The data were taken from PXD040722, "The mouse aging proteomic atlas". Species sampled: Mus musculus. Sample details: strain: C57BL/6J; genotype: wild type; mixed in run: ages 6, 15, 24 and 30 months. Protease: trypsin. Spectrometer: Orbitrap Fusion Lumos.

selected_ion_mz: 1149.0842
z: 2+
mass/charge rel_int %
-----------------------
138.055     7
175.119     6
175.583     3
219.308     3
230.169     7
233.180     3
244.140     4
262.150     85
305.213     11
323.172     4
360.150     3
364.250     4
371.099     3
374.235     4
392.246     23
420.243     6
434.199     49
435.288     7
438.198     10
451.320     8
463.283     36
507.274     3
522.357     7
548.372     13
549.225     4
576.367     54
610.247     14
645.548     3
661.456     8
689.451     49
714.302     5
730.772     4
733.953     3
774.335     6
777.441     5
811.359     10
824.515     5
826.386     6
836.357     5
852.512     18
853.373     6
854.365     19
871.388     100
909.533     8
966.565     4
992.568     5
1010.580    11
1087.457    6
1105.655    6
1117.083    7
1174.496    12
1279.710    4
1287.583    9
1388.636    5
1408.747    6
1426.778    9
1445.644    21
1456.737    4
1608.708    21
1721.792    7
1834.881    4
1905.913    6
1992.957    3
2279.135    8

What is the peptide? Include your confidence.
[+304.2071]-SALLYGTLSSEPPQDGDSR
Confidence in the match: 0.99

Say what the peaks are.
y1+ = 175.119; y2-H2O+ = 244.140; y2+ = 262.150; whole tag = 305.213; internal-PPQ = 323.172; y3-NH3+ = 360.150; a1+ = 364.250; b1+ = 392.246; y4+ = 434.199; a2+ = 435.288; internal-PPQD = 438.198; b2+ = 463.283; a3+ = 548.372; y5+ = 549.225; b3+ = 576.367; internal-PPQDGD = 610.247; a4+ = 661.456; b4+ = 689.451; y7+ = 774.335; a5+ = 824.515; b5+ = 852.512; y8-H2O+ = 853.373; y8-NH3+ = 854.365; y8+ = 871.388; b6+ = 909.533; b7-H2O+ = 992.568; b7+ = 1010.580; y10+ = 1087.457; b8-H2O+ = 1105.655; y11+ = 1174.496; b10-H2O+ = 1279.710; y12+ = 1287.583; y13+ = 1388.636; b11+ = 1426.778; y14+ = 1445.644; y15+ = 1608.708; y16+ = 1721.792; y17+ = 1834.881; y18+ = 1905.913